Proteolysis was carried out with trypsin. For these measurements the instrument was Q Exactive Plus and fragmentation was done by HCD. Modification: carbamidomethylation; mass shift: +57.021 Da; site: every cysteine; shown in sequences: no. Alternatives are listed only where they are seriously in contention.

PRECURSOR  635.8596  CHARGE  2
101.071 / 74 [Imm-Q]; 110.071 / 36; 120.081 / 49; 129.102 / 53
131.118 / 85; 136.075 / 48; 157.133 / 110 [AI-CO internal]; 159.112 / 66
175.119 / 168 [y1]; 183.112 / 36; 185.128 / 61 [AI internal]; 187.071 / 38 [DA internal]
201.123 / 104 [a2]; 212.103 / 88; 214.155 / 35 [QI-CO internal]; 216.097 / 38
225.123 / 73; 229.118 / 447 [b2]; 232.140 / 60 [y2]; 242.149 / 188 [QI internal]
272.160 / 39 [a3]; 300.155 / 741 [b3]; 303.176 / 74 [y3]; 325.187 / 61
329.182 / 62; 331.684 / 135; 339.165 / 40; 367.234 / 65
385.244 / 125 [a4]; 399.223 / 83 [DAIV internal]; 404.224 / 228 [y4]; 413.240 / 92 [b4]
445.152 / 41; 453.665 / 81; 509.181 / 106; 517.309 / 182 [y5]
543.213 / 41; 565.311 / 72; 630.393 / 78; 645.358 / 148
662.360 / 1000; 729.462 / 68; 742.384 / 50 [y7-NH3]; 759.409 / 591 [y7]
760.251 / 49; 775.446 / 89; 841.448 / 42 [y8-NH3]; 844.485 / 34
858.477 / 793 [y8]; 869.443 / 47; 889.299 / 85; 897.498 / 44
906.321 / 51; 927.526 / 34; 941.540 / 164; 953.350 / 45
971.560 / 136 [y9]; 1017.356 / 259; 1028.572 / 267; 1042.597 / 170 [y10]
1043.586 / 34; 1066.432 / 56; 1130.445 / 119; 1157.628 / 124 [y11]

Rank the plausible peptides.
IDAIVNQITAGR (99%)
Likely also present: SGM[Oxidation]SHEDEQLIPNLYR, charge 3, m/z 635.63; its peaks: y4 565.311, y5 662.360, b7 760.251, y6 775.446, b8 889.299, b9 1017.356, b10 1130.445